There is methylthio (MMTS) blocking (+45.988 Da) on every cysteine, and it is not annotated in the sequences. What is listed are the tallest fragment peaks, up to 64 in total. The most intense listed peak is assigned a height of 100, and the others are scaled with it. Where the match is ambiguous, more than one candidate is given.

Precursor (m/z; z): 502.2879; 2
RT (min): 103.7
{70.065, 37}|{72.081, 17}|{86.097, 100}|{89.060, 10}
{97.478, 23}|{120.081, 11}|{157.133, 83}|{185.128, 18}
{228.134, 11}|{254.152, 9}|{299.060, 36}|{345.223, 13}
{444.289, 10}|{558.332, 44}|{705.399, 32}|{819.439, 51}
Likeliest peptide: ALNFNVIGR
Reliability: 0.99
Modifications: none | Monoisotopic mass: 1002.5611 Da | Explained intensity: 77% | Backbone bonds with an ion: 5 of 8 | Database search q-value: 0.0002 | Taxon: Saccharomyces cerevisiae | Neutral mass: 1002.561 Da | Residues the ladder does not order: A1-L2, I7-R9
Ions assigned:
72.08 imm. V
86.10 imm. L/I
120.08 imm. F
157.13 a2
185.13 b2
228.13 LN internal
345.22 y3
444.29 y4
558.33 y5
705.40 y6
819.44 y7

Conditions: Species: Saccharomyces cerevisiae. The sample: material: whole cell lysate, affinity pulldown eluate; medium: YPD; time: mid-exponential phase. Proteolytic enzyme: trypsin. Instrument: Q Exactive.